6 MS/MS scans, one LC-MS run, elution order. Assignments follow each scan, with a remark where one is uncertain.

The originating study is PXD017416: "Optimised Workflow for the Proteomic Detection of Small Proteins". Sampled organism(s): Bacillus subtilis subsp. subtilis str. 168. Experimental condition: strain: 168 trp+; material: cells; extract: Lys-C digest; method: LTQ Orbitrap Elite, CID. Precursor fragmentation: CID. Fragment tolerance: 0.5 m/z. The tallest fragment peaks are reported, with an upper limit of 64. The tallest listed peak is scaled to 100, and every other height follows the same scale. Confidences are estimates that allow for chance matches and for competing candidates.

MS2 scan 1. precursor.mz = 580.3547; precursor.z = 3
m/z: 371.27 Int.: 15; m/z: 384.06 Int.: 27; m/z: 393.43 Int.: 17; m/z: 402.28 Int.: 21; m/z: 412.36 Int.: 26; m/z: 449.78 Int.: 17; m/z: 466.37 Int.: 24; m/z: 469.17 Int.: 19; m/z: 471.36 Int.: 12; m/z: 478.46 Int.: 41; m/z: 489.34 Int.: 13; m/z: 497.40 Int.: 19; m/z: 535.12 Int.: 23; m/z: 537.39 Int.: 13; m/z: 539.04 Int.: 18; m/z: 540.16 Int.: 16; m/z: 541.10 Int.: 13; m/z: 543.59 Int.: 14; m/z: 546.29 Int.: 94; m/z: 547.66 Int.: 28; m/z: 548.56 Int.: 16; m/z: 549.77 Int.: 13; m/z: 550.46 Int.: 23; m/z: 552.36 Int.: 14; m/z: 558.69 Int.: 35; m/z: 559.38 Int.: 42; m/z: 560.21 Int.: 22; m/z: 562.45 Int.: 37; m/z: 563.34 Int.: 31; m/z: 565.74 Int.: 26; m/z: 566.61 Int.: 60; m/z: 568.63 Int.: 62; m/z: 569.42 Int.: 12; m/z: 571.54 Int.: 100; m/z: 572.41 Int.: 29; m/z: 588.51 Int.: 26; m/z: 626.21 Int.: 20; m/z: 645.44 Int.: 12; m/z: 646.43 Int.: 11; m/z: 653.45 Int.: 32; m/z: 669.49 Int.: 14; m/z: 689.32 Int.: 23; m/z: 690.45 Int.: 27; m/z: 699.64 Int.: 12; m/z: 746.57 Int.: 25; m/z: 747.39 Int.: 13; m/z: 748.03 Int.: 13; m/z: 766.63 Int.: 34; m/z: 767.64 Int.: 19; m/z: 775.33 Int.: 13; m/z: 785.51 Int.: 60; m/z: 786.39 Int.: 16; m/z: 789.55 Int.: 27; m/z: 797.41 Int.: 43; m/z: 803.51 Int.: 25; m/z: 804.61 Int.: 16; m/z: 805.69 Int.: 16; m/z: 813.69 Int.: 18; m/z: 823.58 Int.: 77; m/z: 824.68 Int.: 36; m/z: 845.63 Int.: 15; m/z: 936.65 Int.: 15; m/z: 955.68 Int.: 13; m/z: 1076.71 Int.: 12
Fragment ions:
| m/z | ion |
|---|---|
| 546.29 | y6+ |
| 823.58 | b8+ |
| 797.41 | b17++ |
| 824.68 | b8+ isotope |
| 766.63 | b7+ |
| 653.45 | b6+ |
| 412.36 | b8++ |
| 746.57 | y8+ |
| 803.51 | y9+ |
| 402.28 | y4+ or y9++ |
| 626.21 | b13++ |
| 469.17 | b9++ |
| 497.40 | b10++ |
| 767.64 | b7+ isotope |
| 804.61 | y9+ isotope |
| 936.65 | b9+ |
| 669.49 | b14++ or y15-H2O++ |
| 489.34 | y5+ |
| 747.39 | y8+ isotope |
| 471.36 | y5-H2O+ |
| 645.44 | y7+ |
Ranking:
- [+43.0058]-AIRVGLLGLGTVGSGVVK	80%
- none of these	20%

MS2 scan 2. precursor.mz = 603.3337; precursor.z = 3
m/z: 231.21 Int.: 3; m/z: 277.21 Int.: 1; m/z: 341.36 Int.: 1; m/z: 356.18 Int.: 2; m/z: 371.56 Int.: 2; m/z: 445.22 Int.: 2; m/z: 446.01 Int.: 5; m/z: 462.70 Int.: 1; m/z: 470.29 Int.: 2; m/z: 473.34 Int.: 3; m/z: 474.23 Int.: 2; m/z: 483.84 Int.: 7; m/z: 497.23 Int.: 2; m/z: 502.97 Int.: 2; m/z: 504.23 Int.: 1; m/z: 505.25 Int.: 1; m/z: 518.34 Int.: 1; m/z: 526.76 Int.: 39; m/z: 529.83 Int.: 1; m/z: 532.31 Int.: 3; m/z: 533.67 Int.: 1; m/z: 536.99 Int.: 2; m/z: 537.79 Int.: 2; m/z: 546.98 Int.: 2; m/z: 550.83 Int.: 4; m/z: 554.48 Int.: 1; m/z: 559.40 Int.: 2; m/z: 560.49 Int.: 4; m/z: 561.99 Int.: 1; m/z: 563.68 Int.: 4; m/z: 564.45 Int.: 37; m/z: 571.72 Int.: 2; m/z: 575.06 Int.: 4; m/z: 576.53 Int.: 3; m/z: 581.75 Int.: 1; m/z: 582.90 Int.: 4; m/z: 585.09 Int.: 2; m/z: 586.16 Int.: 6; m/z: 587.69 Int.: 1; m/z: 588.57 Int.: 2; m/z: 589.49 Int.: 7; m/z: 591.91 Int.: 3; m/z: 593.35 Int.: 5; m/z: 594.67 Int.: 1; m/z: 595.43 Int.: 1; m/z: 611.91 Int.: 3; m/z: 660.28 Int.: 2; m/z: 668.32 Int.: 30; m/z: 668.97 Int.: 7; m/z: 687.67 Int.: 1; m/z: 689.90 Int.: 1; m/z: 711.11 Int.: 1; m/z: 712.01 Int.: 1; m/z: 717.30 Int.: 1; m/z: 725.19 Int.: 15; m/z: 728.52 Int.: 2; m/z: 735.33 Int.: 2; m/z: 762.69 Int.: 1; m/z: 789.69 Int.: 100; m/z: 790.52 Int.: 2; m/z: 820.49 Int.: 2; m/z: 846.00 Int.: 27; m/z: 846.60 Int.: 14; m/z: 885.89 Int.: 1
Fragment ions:
| m/z | ion |
|---|---|
| 789.69 | b15++ |
| 526.76 | b15+++ |
| 564.45 | b16+++ |
| 668.32 | b13++ |
| 846.00 | b16++ |
| 725.19 | b14++ |
| 231.21 | y2+ |
| 473.34 | y4+ |
| 611.91 | b12++ |
| 576.53 | b11++ |
Ranking:
- [+43.0058]-LGPRRGDGAPMAIIELV	35%
- none of these	65%

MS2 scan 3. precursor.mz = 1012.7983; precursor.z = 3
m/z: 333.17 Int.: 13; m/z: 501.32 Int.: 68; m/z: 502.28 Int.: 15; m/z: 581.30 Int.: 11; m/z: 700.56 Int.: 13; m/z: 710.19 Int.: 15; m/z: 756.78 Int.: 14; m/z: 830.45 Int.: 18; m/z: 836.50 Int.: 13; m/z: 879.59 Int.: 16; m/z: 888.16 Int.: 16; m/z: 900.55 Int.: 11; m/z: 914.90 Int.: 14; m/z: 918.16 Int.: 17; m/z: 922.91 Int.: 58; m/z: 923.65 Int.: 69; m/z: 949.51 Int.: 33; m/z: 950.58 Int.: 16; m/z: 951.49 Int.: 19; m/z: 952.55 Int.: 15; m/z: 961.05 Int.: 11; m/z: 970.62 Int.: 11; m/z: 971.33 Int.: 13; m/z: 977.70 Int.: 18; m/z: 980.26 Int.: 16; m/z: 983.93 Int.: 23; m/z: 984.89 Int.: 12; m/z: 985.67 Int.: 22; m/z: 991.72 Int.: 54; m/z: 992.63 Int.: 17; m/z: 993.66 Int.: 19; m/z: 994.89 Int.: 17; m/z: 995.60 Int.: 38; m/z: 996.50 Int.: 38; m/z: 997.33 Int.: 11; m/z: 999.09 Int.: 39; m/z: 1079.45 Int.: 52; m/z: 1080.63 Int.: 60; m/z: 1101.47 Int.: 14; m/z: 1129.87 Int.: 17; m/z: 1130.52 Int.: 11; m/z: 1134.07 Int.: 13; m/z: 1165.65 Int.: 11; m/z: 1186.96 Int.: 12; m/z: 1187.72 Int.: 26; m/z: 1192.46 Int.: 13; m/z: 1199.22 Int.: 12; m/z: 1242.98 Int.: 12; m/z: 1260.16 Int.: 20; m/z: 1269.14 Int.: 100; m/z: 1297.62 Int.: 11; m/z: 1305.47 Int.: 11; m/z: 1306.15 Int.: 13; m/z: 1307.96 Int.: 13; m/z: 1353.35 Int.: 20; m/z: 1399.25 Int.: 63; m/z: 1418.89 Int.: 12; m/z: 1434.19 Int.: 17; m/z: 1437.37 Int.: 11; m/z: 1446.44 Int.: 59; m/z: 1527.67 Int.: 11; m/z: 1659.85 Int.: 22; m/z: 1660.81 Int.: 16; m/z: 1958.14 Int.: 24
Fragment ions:
| m/z | ion |
|---|---|
| 501.32 | y4+ |
| 922.91 | b16++ |
| 991.72 | y17++ |
| 1079.45 | y9+ |
| 1659.85 | b14+ |
| 830.45 | b14++ |
| 1129.87 | b20++ |
| 1660.81 | b14+ isotope |
| 502.28 | y4+ isotope |
| 756.78 | b13++ |
| 1101.47 | b19++ |
| 1192.46 | y10+ |
| 700.56 | b12++ |
| 333.17 | y2+ |
| 836.50 | y7+ |
| 1186.96 | b21++ |
| 900.55 | b8-NH3+ |
| 1305.47 | y22++ |
| 970.62 | b17-H2O++ |
Ranking:
- [+57.0215]-IAGENPDYHTEDLFNAIENGDYPAWK	55%
- none of these	45%

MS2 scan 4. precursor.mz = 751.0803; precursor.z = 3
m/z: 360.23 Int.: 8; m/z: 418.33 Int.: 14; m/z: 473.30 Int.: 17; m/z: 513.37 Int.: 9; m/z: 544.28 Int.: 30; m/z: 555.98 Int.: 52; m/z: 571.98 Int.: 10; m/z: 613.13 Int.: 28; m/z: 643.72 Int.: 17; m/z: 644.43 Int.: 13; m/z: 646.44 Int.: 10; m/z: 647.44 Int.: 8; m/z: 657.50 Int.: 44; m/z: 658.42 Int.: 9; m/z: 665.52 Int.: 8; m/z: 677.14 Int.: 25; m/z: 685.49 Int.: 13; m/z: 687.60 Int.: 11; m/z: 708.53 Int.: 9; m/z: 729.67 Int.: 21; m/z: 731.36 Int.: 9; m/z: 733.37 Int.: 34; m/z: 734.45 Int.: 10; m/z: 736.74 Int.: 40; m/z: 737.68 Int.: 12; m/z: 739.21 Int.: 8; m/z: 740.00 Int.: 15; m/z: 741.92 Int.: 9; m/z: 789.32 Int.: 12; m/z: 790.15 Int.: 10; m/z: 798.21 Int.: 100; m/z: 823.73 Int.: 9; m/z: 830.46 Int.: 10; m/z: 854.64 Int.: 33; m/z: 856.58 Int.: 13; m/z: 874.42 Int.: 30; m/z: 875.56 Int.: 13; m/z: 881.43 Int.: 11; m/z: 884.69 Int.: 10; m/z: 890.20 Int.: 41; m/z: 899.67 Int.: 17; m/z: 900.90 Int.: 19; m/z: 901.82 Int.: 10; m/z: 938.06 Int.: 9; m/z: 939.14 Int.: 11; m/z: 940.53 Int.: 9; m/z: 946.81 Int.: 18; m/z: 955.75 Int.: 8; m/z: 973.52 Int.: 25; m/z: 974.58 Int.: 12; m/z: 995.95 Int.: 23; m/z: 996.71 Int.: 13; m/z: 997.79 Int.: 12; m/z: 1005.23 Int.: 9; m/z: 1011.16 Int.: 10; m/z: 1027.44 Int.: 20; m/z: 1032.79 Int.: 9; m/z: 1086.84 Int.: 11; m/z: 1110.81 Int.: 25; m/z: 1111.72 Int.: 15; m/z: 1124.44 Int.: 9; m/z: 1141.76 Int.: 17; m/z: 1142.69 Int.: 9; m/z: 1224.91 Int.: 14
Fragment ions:
| m/z | ion |
|---|---|
| 798.21 | b14++ |
| 555.98 | y10++ |
| 657.50 | y6+ |
| 890.20 | b16++ |
| 733.37 | y13++ |
| 854.64 | b15++ |
| 544.28 | y5+ |
| 613.13 | y11++ |
| 1110.81 | y10+ |
| 677.14 | y12++ |
| 1027.44 | b9+ |
| 946.81 | b17++ |
| 899.67 | b8+ |
| 473.30 | y4+ |
| 1141.76 | b10+ |
| 1111.72 | y10+ isotope |
| 1224.91 | y11+ |
| 685.49 | b6+ |
| 884.69 | y8+ |
| 1142.69 | b10+ isotope |
| 658.42 | y6+ isotope |
| 360.23 | y3+ |
Ranking:
- K[+43.0058]VDGLETIQNPENILALVNK	20%
- [+43.0058]-KVDGLETIQNPENILALVNK	15%
- none of these	65%

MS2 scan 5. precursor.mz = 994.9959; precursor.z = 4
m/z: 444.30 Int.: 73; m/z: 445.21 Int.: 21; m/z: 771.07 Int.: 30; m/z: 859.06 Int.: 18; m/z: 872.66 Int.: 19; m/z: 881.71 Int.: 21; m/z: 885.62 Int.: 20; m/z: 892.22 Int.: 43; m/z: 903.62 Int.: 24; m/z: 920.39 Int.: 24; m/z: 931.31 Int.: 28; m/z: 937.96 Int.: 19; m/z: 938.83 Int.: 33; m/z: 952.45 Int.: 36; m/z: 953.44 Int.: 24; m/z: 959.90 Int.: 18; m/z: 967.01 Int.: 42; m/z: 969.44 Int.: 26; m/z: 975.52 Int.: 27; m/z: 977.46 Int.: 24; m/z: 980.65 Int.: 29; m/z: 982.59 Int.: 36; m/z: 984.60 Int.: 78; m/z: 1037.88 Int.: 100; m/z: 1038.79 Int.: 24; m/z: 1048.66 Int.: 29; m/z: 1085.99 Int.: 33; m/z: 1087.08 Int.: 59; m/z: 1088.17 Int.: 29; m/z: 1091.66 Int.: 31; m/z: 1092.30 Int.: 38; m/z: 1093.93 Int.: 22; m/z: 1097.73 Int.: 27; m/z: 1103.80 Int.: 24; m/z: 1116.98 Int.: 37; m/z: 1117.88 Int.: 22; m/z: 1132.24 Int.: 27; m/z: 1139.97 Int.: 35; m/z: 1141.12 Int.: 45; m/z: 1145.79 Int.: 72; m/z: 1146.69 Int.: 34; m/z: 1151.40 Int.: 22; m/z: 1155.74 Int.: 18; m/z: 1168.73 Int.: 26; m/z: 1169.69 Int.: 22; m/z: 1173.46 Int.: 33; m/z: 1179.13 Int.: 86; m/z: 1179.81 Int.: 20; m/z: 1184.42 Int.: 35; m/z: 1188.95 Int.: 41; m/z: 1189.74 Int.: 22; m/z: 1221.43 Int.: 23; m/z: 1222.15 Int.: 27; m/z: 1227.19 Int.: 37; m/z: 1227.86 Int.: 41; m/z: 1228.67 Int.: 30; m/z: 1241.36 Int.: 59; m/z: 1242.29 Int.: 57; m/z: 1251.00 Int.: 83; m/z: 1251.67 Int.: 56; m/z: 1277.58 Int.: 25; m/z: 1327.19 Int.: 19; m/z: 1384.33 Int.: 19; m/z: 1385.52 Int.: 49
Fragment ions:
| m/z | ion |
|---|---|
| 1037.88 | y18++ |
| 1251.00 | y35+++ |
| 444.30 | y4+ |
| 1145.79 | b32+++ |
| 1241.36 | y22++ |
| 1087.08 | y19++ |
| 1188.95 | y33+++ |
| 1227.19 | y34+++ |
| 1116.98 | y31+++ |
| 952.45 | b19++ |
| 1184.42 | y21++ or b23++ |
| 771.07 | y20+++ |
| 1097.73 | b11+ |
| 969.44 | b9+ |
| 1168.73 | y10+ |
| 1169.69 | y10+ isotope |
| 445.21 | y4+ isotope |
| 1384.33 | y25++ |
| 1327.19 | y24++ |
| 1155.74 | y20++ |
Ranking:
- [+43.0058]-ALADNTALRAGLNTANGHVTYEAVARDLGYEYVPAEK	45%
- none of these	55%

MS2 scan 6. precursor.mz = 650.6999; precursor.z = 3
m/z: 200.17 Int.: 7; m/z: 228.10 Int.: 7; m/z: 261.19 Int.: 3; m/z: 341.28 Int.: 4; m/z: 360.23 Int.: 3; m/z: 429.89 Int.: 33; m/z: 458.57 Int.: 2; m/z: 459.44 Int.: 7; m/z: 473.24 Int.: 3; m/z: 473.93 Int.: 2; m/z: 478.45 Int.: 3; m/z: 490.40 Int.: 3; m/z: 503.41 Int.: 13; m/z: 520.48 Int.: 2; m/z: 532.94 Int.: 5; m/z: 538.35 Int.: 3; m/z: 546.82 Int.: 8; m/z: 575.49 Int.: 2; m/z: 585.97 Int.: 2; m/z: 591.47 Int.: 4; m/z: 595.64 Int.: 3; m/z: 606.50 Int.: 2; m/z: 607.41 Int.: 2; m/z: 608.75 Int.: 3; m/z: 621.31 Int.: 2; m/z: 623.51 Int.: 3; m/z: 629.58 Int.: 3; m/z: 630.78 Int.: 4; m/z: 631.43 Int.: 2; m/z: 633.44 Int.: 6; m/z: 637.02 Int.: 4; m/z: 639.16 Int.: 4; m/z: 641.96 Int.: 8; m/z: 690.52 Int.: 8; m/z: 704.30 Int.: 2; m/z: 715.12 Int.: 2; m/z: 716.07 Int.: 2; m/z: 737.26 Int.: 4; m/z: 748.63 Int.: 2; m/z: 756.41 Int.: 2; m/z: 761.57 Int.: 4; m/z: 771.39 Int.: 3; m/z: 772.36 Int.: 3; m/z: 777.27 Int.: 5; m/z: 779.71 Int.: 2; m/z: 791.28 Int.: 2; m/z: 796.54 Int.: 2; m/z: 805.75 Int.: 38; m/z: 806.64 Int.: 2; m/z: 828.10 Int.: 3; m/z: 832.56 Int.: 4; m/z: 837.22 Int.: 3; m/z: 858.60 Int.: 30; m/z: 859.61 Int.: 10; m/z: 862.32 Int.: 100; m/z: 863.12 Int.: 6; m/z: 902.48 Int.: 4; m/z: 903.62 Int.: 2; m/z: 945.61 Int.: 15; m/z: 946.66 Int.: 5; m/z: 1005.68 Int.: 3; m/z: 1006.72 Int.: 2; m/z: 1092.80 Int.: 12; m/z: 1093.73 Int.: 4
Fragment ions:
| m/z | ion |
|---|---|
| 862.32 | y15++ |
| 805.75 | y14++ |
| 429.89 | y8++ |
| 858.60 | y8+ |
| 945.61 | b8+ |
| 503.41 | y9++ |
| 1092.80 | b9+ |
| 859.61 | y8+ isotope |
| 690.52 | y6+ |
| 946.66 | b8+ isotope |
| 1093.73 | b9+ isotope |
| 761.57 | y7+ |
| 591.47 | y5+ |
| 832.56 | b7+ |
| 341.28 | b3+ |
| 261.19 | y2-NH3+ |
| 1005.68 | y9+ |
| 478.45 | y4+ |
Ranking:
- [+57.0215]-GIIGYRDIFPAVLSLMK	65%
- none of these	35%